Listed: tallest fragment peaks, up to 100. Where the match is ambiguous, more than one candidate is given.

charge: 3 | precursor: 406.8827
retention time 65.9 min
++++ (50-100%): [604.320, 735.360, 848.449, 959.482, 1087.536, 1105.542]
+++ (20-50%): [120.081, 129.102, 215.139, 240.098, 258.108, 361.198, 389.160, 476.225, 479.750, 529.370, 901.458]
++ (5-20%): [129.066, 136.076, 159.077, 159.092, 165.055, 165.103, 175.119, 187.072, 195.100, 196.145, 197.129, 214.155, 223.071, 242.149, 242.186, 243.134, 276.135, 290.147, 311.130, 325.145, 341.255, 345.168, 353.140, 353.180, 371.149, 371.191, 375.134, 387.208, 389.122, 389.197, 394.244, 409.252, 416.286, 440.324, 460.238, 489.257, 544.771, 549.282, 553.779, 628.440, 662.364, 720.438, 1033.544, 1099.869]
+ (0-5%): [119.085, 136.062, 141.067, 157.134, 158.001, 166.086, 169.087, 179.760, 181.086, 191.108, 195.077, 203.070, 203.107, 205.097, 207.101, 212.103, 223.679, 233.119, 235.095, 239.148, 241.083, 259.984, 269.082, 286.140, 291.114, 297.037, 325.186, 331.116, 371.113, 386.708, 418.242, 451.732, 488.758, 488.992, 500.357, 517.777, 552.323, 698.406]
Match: LEQIMKDRW (99%)
Mods: none
Elemental formula: C54H87N15O15S
Calculated monoisotopic mass: 1217.6227 Da
Mass error: +2.9 ppm
Share of listed intensity explained: 51%
Backbone bonds with an ion: 8 of 8
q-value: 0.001
Measured neutral mass: 1217.626 Da
Peak annotations: 205.097 y1 +W | 361.198 y2 +R | 476.225 y3 +D | 604.320 y4 +K | 735.360 y5 +M | 848.449 y6 +I | 488.758 y7++ +Q | 1105.542 y8 +E | 243.134 b2 +LE | 371.191 b3 +Q | 959.482 y7-NH3 | 479.750 y7-H2O++ | 1087.536 y8-H2O | 544.771 y8-NH3++ | 353.180 b3-H2O | 215.139 a2 | 214.155 internal-QI-CO | 240.098 internal-EQ-H2O | 242.149 internal-QI | 258.108 internal-EQ | 159.092 Imm-W

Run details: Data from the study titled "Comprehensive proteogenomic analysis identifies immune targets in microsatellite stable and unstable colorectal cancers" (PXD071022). The sample is from Homo sapiens. Undigested sample; no protease applied. Instrument | Orbitrap Ascend.